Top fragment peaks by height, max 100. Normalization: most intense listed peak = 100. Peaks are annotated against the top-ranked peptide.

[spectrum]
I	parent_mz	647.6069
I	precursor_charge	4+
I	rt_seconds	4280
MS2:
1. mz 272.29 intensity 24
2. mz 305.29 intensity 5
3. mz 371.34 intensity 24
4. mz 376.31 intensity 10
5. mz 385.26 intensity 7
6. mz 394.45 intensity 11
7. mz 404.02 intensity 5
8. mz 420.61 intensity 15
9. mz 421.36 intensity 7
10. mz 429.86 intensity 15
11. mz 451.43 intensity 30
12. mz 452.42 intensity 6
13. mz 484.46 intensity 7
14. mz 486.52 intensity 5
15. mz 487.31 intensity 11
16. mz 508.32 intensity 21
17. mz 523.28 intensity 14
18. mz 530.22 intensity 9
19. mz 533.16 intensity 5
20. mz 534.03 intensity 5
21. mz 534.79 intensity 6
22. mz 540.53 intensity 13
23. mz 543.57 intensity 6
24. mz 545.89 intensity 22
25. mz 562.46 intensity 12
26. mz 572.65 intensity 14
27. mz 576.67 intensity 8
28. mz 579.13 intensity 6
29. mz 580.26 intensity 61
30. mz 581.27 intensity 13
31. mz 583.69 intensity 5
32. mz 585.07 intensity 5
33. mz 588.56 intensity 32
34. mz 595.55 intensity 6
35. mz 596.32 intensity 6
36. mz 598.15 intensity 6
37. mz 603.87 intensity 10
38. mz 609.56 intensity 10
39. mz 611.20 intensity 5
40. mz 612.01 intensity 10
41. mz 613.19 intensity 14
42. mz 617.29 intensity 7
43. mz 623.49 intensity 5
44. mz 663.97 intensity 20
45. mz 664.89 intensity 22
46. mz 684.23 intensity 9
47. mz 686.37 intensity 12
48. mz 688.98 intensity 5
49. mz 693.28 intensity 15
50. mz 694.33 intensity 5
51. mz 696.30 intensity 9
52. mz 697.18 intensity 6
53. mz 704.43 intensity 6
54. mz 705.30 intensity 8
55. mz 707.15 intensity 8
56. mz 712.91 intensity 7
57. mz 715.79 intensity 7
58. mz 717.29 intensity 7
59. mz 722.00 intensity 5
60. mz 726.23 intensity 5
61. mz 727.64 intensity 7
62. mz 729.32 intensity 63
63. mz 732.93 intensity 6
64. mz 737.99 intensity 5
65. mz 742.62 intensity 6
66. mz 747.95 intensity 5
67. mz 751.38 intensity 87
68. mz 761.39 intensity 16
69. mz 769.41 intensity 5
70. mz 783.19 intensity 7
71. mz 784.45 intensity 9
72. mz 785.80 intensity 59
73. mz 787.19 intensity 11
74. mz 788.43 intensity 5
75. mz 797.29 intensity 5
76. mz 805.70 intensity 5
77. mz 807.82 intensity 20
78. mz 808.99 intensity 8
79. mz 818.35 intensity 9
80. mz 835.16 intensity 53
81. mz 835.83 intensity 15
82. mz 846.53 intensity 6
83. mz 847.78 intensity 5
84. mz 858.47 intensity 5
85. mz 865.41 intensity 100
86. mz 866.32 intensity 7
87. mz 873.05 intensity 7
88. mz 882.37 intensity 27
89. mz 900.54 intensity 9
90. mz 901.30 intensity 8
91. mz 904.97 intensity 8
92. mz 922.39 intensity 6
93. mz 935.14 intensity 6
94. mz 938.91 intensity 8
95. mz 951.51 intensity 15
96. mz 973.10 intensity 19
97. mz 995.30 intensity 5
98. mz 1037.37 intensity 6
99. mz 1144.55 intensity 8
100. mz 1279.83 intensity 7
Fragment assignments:
y1 +K(+304.21)	451.43
y2 +E	580.26
y3 +L	693.28
y10^2	751.38
y11^2 +L	807.82
y12^2 +D	865.41
y14^2 +TA	951.51
b1 +(+304.21)-A	376.31
b2 +F	523.28
b3 +M(+31.99)	686.37
b4 +T	787.19
b5 +A	858.47
b6^2 +D	487.31
b11-H2O^2	761.39
b13-H2O^2	882.37
y1 M+1	452.42
y2 M+1	581.27
y3 M+1	694.33
Candidate: (+304.21)-AFM(+31.99)TADLPNELIELLEK(+304.21)
Probability correct: 90%
Formula: C102[13C]14H191N25[15N]2O36S; Calculated monoisotopic mass: 2586.4076 Da; Intensity explained: 34%; Order not fixed by the main ion series: P8-L14

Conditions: Organism of origin: Rattus rattus. Sample details: material: INS-1E insulinoma cells; strain: INS-1E. The protein sample was treated with trypsin for digestion. Instrument = LTQ Orbitrap Velos; fragmentation = CID. Fragment masses are of low resolution, good to about 0.5 m/z.